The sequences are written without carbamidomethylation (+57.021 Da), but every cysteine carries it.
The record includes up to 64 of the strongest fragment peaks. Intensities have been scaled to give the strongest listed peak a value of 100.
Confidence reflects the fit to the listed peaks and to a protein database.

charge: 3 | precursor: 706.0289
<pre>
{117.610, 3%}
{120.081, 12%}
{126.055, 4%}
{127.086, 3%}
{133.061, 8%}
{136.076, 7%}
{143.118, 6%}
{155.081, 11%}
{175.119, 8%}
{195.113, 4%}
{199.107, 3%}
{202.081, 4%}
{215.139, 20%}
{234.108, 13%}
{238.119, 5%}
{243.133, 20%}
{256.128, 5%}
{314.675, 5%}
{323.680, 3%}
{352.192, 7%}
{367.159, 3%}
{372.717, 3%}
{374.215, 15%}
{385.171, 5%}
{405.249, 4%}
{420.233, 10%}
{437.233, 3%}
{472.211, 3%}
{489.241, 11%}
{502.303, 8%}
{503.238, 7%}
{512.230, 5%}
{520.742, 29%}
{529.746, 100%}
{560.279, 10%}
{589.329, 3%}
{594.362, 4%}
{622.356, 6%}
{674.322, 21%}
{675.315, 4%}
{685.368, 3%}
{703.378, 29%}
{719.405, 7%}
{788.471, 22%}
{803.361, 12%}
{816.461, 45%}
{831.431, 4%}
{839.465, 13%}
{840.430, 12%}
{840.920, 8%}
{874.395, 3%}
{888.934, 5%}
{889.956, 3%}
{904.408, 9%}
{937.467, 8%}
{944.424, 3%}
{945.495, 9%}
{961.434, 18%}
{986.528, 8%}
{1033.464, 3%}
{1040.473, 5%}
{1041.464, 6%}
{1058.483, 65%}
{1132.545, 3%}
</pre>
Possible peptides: {"LEPPPPLSGGLPGTENADQAR": "99%"}
Mods: none
Precursor mass error: +2.5 ppm
Protein match: Uncharacterized protein (LOC112282949, A9S1E8)
Measured neutral mass: 2115.065 Da
Stretches of unproven order: L1-E2, P5-G10, Q19-A20
Interpreted peaks: internal PG-CO at 127.086 | internal PG at 155.081 | y1 at 175.119 | internal PP at 195.113 | internal SGG at 202.081 | a2 at 215.139 | internal PGT-H2O at 238.119 | b2 at 243.133 | internal PGT at 256.128 | y3 at 374.215 | internal PGTE at 385.171 | internal PPPL at 405.249 | b4 at 437.233 | y4-NH3 at 472.211 | y4 at 489.241 | internal PPPPL at 502.303 | y10-H2O++ at 520.742 | y10++ at 529.746 | y5 at 560.279 | internal PPPPLS at 589.329 | y6 at 674.322 | y7 at 803.361 | y17++ at 840.430 | y18++ at 888.934 | y8 at 904.408 | y19++ at 937.467 | b10 at 945.495 | y9 at 961.434 | y10-H2O at 1040.473 | y10-NH3 at 1041.464 | y10 at 1058.483

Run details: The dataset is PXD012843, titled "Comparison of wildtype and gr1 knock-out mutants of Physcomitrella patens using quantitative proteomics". organism=Physcomitrium patens. Sample conditions: material: protonema; treatment: high light; time: 1 h; mixed genotypes: wild type background (plastid roGFP2 sensor line) and gr1 knockout. Proteolysis was carried out with trypsin. Peptides were fragmented with HCD and the spectra were recorded on Q Exactive.